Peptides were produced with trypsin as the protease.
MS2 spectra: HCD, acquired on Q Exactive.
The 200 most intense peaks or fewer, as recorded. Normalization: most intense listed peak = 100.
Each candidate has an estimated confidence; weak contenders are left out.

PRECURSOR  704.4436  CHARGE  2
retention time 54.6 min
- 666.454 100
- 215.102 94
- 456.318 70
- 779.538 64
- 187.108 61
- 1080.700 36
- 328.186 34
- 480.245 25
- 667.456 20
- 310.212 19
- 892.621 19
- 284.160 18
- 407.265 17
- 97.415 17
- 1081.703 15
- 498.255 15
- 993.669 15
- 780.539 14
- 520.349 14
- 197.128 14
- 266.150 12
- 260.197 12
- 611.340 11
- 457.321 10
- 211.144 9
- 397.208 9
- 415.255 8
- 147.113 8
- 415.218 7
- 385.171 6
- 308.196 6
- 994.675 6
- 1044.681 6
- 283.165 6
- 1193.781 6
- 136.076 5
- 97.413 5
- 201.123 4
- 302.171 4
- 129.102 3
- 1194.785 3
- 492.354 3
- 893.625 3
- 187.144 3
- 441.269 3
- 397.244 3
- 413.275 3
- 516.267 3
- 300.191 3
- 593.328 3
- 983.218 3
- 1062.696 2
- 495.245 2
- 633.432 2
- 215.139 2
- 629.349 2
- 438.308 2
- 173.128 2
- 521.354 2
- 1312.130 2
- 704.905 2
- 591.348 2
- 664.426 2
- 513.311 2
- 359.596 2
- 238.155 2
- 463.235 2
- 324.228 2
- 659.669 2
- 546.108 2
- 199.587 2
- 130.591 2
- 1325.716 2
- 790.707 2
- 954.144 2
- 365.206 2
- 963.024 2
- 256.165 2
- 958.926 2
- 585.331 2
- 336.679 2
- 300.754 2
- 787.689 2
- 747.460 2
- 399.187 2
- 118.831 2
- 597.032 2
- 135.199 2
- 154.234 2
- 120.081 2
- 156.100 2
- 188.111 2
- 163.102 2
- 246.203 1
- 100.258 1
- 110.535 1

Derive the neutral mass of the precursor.
Multiplying (m/z − 1.00728) by 2 gives a neutral mass of 1406.873 Da.

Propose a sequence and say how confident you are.
DVISTIIPLPVIK
Match confidence: 99%

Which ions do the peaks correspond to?
  129.102 y1-H2O
  147.113 y1
  173.128 int(IS-CO)
  187.108 a2
  187.144 int(TI-CO)
  188.111 a2 13C
  197.128 int(PV)
  201.123 int(IS)
  211.144 int(IP)
  215.102 b2
  215.139 int(TI)
  260.197 y2
  284.160 int(IST-H2O)
  300.191 a3
  302.171 int(IST)
  308.196 int(PLP)
  310.212 int(LPV)
  324.228 int(IIP)
  328.186 b3
  397.208 b4-H2O
  407.265 int(PLPV)
  415.218 b4
  415.255 int(ISTI)
  438.308 y4-H2O
  456.318 y4
  457.321 y4 13C
  498.255 b5-H2O
  516.267 b5
  520.349 int(PLPVI)
  521.354 int(PLPVI) 13C
  611.340 b6-H2O
  629.349 b6
  666.454 y6
  667.456 y6 13C
  779.538 y7
  780.539 y7 13C
  892.621 y8
  893.625 y8 13C
  993.669 y9
  994.675 y9 13C
  1062.696 y10-H2O
  1080.700 y10
  1081.703 y10 13C
  1193.781 y11
  1194.785 y11 13C